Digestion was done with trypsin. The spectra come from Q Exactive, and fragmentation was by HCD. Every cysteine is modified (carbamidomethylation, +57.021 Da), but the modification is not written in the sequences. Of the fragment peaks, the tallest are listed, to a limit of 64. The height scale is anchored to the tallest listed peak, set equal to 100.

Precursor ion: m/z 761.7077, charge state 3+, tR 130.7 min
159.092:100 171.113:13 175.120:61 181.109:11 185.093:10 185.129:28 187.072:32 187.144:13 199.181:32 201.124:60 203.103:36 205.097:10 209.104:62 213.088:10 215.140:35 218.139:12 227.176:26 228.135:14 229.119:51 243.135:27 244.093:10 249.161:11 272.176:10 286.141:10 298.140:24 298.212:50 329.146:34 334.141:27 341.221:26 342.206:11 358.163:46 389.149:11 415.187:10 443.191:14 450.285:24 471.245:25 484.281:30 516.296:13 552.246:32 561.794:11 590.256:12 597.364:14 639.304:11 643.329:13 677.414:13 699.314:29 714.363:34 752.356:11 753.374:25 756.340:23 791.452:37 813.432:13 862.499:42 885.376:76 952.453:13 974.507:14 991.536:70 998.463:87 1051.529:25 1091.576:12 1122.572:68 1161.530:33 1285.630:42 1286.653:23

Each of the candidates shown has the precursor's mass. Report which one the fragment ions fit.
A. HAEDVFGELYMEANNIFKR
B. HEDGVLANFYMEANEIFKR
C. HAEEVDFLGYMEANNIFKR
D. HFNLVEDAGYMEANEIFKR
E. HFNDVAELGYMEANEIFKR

Answer: A
Matched b and y fragment ions: 18 for A, 2 for B, 13 for C, 2 for D and 2 for E.

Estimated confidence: almost certain
Peak labels: 175.120 (y1); 181.109 (a2); 187.072 (int GE); 205.097 (int FG); 209.104 (b2); 215.140 (int EL-CO); 228.135 (int NI); 243.135 (int EL); 334.141 (int FGE); 415.187 (int AEDV); 443.191 (b8 2+); 450.285 (y3); 552.246 (b5); 561.794 (y9 2+); 643.329 (y10 2+); 677.414 (y5); 699.314 (b6); 756.340 (b7); 791.452 (y6); 862.499 (y7); 885.376 (b8); 974.507 (y8-NH3); 991.536 (y8); 998.463 (b9); 1122.572 (y9); 1161.530 (b10); 1285.630 (y10)